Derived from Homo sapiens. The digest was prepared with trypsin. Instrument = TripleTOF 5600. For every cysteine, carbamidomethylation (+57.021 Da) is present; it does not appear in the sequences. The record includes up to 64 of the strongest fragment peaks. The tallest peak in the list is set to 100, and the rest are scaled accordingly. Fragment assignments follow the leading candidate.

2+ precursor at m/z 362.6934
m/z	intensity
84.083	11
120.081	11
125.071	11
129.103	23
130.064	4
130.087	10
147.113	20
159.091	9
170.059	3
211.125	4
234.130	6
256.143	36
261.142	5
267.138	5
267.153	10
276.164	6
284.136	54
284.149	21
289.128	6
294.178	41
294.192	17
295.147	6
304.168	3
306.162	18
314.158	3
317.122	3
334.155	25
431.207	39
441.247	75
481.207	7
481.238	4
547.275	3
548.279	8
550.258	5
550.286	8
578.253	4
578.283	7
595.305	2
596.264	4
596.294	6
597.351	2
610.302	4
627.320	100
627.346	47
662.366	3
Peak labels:
- y1 +K, 147.11
- y6, 596.29
- b6, 578.28
- y1-H2O, 129.10
- y1-NH3, 130.09
- a6, 550.29
Best candidate: KTSSSSK [0.80]
Observed mass: 723.372 Da